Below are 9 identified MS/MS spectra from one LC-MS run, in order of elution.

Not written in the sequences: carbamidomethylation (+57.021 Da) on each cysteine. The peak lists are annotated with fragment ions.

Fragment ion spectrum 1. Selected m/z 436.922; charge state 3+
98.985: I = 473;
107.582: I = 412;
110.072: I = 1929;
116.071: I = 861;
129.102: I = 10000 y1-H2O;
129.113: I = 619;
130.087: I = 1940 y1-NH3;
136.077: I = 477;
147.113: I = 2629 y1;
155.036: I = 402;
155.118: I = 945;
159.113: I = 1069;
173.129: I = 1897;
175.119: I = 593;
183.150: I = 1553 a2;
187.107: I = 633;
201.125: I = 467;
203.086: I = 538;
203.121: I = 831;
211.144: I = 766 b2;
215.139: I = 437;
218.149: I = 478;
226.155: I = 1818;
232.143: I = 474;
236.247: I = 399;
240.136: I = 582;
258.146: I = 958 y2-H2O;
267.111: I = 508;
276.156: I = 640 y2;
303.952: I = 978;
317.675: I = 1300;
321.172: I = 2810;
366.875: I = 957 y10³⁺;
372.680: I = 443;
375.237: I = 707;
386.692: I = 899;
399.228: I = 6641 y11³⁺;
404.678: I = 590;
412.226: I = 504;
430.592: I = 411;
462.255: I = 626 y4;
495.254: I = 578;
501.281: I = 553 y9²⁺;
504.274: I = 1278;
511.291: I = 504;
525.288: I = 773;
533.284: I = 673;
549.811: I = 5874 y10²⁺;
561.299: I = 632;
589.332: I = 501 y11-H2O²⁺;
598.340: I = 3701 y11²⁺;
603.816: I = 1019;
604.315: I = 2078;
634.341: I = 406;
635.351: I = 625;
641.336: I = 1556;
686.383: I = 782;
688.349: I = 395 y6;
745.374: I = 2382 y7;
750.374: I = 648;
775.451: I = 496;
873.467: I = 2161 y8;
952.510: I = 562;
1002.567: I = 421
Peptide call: IPPKKGPEVSEK 99%
Bond coverage: 9 of 11
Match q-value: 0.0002

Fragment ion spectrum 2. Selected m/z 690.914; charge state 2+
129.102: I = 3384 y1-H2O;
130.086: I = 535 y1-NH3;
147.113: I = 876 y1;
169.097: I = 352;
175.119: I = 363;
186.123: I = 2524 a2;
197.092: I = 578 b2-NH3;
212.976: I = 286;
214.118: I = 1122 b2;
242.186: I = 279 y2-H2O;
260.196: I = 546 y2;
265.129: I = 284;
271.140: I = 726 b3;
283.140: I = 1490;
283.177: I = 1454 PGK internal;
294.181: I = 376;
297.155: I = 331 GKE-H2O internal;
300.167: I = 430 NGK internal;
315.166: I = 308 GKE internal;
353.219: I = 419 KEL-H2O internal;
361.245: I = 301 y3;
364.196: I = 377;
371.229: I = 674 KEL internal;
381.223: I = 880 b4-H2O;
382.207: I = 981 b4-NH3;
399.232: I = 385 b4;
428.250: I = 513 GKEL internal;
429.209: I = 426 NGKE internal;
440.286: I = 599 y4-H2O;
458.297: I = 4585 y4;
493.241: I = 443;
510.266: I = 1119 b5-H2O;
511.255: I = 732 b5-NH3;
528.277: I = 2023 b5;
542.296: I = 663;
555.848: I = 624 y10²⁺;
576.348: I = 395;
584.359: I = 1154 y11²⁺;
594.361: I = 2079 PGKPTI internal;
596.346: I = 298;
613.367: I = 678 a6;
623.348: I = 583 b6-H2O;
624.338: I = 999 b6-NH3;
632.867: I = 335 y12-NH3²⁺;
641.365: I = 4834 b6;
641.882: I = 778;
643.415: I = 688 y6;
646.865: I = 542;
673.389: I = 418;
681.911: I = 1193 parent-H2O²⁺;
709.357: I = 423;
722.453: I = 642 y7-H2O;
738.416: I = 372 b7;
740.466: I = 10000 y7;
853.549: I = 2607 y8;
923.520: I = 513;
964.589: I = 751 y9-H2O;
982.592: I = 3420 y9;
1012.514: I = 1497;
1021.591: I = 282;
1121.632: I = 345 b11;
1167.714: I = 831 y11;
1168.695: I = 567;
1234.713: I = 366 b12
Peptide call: VNGKELPGKPTIK 99%
Bond coverage: 10 of 12
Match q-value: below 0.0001

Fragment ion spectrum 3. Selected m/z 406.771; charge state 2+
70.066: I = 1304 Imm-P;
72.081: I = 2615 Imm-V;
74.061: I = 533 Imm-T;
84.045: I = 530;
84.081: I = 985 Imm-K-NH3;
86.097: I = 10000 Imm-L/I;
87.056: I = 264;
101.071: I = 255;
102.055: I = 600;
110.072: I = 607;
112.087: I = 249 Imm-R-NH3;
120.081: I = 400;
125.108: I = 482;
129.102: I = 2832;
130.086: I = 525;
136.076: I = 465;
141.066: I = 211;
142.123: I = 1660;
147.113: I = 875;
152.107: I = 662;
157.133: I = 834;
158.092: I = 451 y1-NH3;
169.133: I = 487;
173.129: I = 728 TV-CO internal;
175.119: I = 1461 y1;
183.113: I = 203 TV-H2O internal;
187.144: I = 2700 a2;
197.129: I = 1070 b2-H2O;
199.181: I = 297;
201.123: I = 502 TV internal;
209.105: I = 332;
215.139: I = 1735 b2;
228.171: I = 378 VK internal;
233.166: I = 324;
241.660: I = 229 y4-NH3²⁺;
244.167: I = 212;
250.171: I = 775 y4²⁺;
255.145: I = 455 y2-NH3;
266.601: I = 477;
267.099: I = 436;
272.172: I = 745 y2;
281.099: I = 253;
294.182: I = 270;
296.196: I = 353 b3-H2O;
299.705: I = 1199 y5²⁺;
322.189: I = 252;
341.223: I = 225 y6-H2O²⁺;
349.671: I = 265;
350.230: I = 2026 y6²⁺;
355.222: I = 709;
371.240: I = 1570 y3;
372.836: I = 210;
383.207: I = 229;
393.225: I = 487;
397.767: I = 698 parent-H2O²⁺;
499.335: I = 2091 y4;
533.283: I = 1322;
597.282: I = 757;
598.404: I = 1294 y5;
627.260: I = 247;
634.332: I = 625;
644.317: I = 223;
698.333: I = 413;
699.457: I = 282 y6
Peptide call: LTVKVPR 99%
Bond coverage: 6 of 6
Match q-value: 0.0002

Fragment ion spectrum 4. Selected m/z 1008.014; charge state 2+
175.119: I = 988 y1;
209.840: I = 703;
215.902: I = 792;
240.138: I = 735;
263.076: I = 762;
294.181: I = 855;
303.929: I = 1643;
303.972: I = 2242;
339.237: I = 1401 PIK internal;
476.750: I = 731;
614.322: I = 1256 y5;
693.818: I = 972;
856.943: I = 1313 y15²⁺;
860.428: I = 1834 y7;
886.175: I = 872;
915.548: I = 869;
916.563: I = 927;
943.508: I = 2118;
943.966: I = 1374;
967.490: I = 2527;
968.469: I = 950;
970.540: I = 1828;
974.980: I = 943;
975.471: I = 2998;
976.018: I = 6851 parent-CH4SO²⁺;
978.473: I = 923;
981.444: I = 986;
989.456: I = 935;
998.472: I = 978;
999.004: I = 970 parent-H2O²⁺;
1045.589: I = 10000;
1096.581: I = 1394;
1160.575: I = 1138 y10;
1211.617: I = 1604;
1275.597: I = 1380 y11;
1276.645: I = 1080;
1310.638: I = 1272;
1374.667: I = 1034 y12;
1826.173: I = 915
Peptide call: SNTPIKVDGKDVM(+15.99)PEVNR 90%
Bond coverage: 7 of 17
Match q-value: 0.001

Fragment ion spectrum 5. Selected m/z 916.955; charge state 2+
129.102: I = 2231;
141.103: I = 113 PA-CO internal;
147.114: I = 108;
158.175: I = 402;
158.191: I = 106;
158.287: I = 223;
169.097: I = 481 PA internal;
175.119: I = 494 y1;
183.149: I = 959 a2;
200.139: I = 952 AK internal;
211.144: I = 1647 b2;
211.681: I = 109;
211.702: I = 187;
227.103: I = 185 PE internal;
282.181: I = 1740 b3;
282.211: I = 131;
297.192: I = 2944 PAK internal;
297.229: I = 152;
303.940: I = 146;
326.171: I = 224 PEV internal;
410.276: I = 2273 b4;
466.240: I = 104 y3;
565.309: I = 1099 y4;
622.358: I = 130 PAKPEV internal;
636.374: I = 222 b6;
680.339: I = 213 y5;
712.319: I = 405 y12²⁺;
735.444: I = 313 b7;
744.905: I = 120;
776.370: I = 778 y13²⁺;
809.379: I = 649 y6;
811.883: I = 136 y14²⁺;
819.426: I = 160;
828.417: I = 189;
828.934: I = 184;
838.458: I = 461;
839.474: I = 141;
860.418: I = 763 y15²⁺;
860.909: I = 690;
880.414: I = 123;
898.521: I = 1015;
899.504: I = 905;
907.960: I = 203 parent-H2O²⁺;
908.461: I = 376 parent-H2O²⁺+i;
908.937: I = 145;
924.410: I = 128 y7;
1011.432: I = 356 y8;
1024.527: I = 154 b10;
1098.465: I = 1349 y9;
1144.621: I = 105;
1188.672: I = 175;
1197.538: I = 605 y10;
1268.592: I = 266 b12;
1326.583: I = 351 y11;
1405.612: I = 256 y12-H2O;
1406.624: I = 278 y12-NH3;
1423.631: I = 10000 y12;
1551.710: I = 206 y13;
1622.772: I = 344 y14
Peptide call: LPAKPEVSSDEDVQYR 99%
Bond coverage: 14 of 15
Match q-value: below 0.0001

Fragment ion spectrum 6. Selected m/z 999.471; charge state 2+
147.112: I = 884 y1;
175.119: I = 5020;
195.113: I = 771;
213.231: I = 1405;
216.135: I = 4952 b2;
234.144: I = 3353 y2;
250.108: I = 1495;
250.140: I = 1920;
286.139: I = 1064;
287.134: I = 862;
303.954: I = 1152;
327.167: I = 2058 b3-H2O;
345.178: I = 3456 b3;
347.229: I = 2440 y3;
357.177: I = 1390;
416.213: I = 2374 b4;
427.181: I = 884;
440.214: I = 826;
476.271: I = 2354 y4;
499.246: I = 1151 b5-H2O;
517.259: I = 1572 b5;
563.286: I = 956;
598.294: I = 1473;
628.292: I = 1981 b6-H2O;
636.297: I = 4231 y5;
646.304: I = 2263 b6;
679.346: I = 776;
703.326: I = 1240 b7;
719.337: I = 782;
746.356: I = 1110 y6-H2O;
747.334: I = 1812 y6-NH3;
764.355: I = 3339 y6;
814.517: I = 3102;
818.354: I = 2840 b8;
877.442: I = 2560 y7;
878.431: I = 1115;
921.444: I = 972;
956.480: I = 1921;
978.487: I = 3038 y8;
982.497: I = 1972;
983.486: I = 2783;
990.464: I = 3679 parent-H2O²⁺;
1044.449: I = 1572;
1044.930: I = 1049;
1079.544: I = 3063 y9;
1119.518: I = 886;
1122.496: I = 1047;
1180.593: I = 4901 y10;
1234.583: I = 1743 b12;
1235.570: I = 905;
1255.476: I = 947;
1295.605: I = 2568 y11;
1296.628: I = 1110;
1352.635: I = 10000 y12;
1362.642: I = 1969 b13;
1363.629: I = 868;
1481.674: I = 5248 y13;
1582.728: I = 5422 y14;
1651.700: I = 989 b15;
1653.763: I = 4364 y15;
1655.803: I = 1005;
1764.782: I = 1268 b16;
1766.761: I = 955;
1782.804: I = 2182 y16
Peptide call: SKEATEGDTTTLQCELSK 99%
Bond coverage: 16 of 17
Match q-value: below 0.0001

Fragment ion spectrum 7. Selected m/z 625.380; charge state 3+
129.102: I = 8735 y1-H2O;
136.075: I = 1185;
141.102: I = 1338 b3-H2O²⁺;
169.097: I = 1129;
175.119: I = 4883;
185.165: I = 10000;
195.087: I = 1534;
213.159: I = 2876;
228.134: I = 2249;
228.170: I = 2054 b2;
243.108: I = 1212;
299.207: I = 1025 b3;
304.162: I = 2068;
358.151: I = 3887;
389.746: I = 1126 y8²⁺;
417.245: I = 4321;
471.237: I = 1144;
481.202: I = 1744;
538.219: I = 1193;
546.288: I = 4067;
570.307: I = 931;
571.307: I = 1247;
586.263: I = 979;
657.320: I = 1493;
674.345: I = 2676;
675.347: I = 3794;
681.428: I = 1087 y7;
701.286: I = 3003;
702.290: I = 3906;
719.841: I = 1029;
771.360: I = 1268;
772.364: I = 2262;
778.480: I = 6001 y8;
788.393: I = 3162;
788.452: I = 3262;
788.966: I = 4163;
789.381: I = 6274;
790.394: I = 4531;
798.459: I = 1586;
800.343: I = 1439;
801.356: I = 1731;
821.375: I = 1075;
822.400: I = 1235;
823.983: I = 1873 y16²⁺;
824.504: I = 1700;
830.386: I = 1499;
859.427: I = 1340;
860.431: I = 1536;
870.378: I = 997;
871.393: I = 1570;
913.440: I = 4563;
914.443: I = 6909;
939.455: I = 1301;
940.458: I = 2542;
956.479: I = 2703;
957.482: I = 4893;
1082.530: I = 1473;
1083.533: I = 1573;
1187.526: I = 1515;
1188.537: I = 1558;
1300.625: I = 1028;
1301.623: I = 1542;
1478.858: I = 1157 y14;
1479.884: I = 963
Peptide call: VKAPPVFTQKPPPVGALK 90%
Bond coverage: 5 of 17
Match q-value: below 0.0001

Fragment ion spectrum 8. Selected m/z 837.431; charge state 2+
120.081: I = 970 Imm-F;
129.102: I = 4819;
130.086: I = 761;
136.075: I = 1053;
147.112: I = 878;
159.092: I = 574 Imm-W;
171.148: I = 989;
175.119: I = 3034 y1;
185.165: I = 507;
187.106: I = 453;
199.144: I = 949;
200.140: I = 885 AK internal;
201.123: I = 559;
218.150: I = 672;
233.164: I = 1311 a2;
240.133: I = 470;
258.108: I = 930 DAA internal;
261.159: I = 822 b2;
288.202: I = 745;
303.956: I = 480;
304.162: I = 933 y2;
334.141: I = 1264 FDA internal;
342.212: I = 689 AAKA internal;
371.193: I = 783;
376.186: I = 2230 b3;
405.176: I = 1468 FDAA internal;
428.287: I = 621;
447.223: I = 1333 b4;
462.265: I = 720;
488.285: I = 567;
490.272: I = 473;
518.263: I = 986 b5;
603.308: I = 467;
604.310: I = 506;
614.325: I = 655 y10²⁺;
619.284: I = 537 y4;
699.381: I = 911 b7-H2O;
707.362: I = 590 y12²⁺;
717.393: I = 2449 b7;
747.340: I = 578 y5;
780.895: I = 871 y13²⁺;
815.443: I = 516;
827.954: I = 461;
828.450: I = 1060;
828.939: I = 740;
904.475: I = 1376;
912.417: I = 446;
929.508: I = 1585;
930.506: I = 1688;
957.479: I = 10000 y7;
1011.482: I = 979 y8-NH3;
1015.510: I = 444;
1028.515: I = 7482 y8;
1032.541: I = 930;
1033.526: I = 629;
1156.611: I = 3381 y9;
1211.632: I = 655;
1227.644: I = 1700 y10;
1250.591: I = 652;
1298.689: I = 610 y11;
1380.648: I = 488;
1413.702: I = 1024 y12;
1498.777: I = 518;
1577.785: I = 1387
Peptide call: IFDAAKAPIQWEER 90%
Bond coverage: 11 of 13
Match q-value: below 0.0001

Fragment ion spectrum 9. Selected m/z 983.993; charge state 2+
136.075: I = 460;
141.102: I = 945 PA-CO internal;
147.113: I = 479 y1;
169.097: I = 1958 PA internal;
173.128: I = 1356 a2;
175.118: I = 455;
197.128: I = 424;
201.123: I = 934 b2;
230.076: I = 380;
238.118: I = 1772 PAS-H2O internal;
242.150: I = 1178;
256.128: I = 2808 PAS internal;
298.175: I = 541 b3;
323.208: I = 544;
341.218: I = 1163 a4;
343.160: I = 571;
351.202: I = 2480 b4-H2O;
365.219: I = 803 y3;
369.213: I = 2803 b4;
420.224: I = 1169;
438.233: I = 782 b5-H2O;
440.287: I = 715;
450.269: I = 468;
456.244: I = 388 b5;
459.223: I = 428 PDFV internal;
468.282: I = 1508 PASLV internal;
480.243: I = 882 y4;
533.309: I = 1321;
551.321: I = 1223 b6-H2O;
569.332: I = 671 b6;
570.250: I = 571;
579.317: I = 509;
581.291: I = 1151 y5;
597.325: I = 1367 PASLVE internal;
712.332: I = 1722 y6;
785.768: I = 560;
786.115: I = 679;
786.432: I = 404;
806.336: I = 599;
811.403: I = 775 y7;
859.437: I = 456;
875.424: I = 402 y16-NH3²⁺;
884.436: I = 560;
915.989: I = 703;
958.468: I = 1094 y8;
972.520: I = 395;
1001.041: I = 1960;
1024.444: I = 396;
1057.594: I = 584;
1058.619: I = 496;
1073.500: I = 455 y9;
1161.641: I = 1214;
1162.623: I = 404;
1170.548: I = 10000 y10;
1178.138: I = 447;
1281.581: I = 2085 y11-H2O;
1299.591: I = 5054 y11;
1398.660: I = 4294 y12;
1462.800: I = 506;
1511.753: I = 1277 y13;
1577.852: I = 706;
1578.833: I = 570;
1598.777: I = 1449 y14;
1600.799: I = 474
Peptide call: SLPASLVEPDFVMTDFAK 99%
Bond coverage: 15 of 17
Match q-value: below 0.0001

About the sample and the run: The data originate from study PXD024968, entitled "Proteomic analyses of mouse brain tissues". The analysed material came from Mus musculus. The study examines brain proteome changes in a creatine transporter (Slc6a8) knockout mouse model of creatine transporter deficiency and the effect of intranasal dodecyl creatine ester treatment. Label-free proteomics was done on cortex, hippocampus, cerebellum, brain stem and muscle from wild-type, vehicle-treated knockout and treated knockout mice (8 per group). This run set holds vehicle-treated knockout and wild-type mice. The digest was prepared with trypsin. Recorded with HCD fragmentation (instrument: Q Exactive HF).